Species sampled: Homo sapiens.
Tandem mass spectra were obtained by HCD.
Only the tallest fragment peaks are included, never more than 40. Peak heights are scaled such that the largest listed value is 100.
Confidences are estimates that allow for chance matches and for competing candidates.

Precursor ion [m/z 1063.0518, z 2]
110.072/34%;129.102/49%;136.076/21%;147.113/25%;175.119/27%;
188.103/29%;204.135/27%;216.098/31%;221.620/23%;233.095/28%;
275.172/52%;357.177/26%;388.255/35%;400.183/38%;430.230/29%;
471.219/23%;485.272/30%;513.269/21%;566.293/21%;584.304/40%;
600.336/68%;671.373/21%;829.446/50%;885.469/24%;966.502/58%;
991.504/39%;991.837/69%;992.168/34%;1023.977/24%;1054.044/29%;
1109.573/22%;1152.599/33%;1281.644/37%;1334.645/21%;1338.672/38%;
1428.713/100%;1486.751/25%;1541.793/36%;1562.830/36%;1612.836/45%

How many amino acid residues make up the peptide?
Residue count: 22.

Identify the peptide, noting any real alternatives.
IGAN[+0.9840]GVAIFESVHGTAPDIAGK 0.99

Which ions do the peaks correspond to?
{"y(14)": 1428.713, "y(6)": 600.336, "y(10)": 966.502, "y(3)": 275.172, "y(9)": 829.446, "y(1)-H2O": 129.102, "y(16)": 1612.836, "b(7)": 584.304, "y(13)": 1281.644, "y(15)": 1541.793, "y(4)": 388.255, "imm H": 110.072, "y(12)": 1152.599, "y(5)-H2O": 485.272, "precursor-H2O++": 1054.044, "y(2)": 204.135, "b(4)": 357.177, "y(1)": 147.113, "b(6)": 513.269, "y(7)": 671.373, "b(7)-H2O": 566.293}

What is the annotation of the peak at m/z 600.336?
m/z 600.336 is y(6): the last 6 residues (PDIAGK), charge 1+.

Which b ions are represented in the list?
b4, b6 and b7.

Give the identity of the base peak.
The ion y(14) gives the peak at m/z 1428.713; it corresponds to the last 14 residues (FESVHGTAPDIAGK), charge 1+.